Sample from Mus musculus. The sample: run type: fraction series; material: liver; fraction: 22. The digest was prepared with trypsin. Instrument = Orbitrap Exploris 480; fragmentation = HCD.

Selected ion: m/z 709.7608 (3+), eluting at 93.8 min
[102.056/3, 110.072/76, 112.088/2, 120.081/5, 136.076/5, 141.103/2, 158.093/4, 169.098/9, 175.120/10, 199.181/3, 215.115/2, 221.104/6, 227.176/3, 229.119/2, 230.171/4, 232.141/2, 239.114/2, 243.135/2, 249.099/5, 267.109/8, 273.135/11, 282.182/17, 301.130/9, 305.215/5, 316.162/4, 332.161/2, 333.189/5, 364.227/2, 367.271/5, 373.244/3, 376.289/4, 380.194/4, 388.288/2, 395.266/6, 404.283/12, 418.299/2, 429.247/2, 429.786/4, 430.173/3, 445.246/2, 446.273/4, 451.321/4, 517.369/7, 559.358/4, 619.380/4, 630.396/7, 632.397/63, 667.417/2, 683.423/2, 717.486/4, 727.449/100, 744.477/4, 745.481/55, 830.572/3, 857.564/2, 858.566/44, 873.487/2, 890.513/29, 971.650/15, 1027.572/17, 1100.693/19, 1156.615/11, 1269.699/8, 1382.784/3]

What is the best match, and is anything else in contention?
(tmtpro)-VLDILLEHYPALITGR (99%)

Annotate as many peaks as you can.
102.056 Imm-E
110.072 Imm-H
112.088 Imm-R-NH3
136.076 Imm-Y
141.103 internal PA-CO
158.093 y1-NH3
169.098 internal PA
175.120 y1
199.181 internal IL-CO
215.115 y2-NH3
227.176 internal IL
229.119 internal LD
232.141 y2
239.114 internal EH-CO
243.135 internal LE
249.099 internal EH-H2O
267.109 internal EH
273.135 internal HY-CO
282.182 internal PAL
301.130 internal HY
305.215 cleaved tag
316.162 y3-NH3
332.161 internal YPA
333.189 y3
364.227 y7++
376.289 a1
380.194 internal LEH
395.266 internal PALI
404.283 b1
429.247 y4-NH3
430.173 internal EHY
445.246 internal YPAL
446.273 y4
517.369 b2
559.358 y5
619.380 b8++
630.396 y6
632.397 b3
717.486 a4
727.449 y7
745.481 b4
830.572 a5
858.566 b5
873.487 y8-NH3
890.513 y8
971.650 b6
1027.572 y9
1100.693 b7
1156.615 y10
1269.699 y11
1382.784 y12

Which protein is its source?
Testis-expressed protein 10 (Tex10, Q3URQ0), residues 163 to 178.

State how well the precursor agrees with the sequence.
Calc. m/z 709.7547, error +8.5 ppm.

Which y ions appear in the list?
y1, y2, y3, y4, y5, y6, y7, y8, y9, y10, y11 and y12.